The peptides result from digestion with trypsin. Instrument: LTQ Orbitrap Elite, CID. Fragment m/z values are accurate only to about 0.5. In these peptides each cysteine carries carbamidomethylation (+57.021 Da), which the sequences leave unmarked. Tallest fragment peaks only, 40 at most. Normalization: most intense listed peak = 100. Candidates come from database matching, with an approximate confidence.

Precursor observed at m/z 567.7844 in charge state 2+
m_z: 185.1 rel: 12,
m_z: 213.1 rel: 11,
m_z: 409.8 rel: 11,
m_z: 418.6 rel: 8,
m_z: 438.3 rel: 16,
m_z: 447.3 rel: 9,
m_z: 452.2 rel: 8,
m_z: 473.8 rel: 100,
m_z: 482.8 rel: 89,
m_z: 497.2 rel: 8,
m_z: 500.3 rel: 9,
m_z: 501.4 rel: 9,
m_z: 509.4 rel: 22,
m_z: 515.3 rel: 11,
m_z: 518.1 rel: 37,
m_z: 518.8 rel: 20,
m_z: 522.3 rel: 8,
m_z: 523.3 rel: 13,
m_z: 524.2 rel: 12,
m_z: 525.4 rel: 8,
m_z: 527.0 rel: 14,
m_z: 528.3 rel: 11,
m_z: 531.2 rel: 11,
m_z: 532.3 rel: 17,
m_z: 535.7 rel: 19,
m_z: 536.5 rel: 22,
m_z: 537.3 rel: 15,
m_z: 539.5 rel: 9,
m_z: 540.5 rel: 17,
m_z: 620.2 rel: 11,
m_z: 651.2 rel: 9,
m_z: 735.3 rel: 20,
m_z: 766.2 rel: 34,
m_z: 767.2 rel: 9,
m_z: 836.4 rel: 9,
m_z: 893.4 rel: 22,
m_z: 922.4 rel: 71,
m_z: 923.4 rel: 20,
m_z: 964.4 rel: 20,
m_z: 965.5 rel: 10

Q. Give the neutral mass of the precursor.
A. From (m/z − 1.00728) × 2 we get 1133.554 Da.

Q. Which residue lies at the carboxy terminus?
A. Arginine, symbol R.

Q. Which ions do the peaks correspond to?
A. 418.6 (y7 2+); 447.3 (y8 2+); 473.8 (y9-H2O 2+); 482.8 (y9 2+); 497.2 (b6-H2O); 515.3 (b6); 518.1 (y10 2+); 620.2 (y5); 735.3 (y6); 836.4 (y7); 893.4 (y8); 964.4 (y9); 965.5 (y9 isotope)

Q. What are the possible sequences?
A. {"VAAGTDM(ox)NALR": "almost certain"}

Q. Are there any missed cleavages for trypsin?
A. Missed sites: 0.

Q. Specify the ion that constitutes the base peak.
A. The m/z 473.8 peak is y9-H2O 2+, meaning the last 9 residues (AGTDMNALR), charge 2+ after loss of water.

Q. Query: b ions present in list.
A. b6.

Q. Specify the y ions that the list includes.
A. y5, y6, y7, y8, y9 and y10.